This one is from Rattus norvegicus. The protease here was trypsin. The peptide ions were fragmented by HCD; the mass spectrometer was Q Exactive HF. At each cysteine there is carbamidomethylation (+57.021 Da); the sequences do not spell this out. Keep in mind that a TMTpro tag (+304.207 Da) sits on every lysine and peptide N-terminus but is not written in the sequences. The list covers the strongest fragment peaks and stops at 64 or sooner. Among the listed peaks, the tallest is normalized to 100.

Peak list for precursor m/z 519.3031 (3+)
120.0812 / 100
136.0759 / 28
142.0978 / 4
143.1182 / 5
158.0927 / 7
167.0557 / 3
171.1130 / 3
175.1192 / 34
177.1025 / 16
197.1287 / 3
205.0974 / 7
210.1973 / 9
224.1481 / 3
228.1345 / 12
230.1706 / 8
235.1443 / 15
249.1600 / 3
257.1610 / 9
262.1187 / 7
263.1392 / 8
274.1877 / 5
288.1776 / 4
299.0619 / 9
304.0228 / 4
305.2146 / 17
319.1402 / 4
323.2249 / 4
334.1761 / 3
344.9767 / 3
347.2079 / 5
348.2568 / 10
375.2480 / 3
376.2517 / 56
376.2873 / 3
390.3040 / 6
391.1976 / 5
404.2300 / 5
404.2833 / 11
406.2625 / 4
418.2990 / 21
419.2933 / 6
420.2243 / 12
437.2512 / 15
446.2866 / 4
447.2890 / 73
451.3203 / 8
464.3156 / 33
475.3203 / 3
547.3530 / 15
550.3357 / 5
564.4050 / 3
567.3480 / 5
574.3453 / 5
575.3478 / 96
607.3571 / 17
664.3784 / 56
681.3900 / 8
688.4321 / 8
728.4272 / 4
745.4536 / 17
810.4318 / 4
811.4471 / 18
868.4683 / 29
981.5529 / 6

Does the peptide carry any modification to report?
No, nothing to report.

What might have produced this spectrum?
AAQLGFGGIYVR 99%

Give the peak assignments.
imm. F = 120.0812, imm. Y = 136.0759, LG-CO internal = 143.1182, y1-NH3 = 158.0927, LG internal = 171.1130, y1 = 175.1192, GF-CO internal = 177.1025, GF internal = 205.0974, GGI internal = 228.1345, YV-CO internal = 235.1443, y2-NH3 = 257.1610, GFG internal = 262.1187, YV internal = 263.1392, y2 = 274.1877, cleaved tag = 305.2146, GFGG internal = 319.1402, GIY internal = 334.1761, a1 = 348.2568, b1 = 376.2517, GGIY internal = 391.1976, a2 = 419.2933, y3-NH3 = 420.2243, y3 = 437.2512, b2 = 447.2890, a3 = 547.3530, y4 = 550.3357, b3 = 575.3478, y5 = 607.3571, y6 = 664.3784, b4 = 688.4321, b5-NH3 = 728.4272, b5 = 745.4536, y7 = 811.4471, y8 = 868.4683, y9 = 981.5529